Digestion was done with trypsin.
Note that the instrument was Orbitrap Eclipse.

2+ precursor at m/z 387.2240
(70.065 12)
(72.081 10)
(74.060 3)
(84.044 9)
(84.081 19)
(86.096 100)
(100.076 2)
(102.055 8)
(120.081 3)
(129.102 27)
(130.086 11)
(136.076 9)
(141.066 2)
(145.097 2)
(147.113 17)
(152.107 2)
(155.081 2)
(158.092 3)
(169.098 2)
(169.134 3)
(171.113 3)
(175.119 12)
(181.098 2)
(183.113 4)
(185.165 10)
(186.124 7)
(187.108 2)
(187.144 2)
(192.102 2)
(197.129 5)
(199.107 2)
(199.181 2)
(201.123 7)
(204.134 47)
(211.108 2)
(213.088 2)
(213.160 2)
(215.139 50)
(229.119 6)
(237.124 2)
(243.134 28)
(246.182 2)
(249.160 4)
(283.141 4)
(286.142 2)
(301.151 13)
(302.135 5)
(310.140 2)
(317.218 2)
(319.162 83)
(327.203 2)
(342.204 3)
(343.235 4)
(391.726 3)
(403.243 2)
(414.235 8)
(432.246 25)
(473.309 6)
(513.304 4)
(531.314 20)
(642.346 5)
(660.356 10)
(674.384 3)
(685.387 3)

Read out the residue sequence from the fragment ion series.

The precursor sits at m/z 387.2240 with charge 2+, so the neutral mass is 772.433 Da.

Start at 19.018 (water plus a proton) and follow the y series from the C-terminus:
y1 147.113: +128.095 = K
y2 204.134: +57.021 = G
y3 319.162: +115.028 = a mass that would fit D
y4 432.246: +113.084 = L/I
y5 531.314: +99.068 = V
y6 660.356: +129.042 = E
Last y ion to whole peptide (MH+): 113.08 = L/I

Reading from the N-terminal end, the b series starts at a proton (1.007):
b2 243.134: +242.127 = tentatively E + L/I, or K + N, order unknown
b3 342.204: +99.070 = V

Sequence with mass gaps: LEVL{115.028}GK. I and L are not distinguished.

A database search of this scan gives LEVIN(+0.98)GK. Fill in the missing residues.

- N(+0.98): calculated 115.027, observed 115.028
Calculated mass 772.433 Da; observed 772.433 Da.

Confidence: firm
Interpreted peaks: 86.10 Imm-L/I | 319.16 y3 | 215.14 a2 | 204.13 y2 | 243.13 b2 | 129.10 y1-H2O | 432.25 y4 | 531.31 y5 | 84.08 Imm-K-NH3 | 147.11 y1 | 301.15 y3-H2O | 130.09 y1-NH3 | 660.36 y6 | 185.17 int(VI-CO) | 72.08 Imm-V | 84.04 Imm-E-H2O | 414.24 y4-H2O | 102.06 Imm-E | 201.12 int(EV-CO) | 186.12 y2-H2O | 229.12 int(EV) | 302.14 y3-NH3 | 642.35 y6-H2O | 342.20 b3 | 213.16 int(VI) | 187.11 y2-NH3 | 211.11 int(EV-H2O) | 286.14 int(IN(+0.98)G)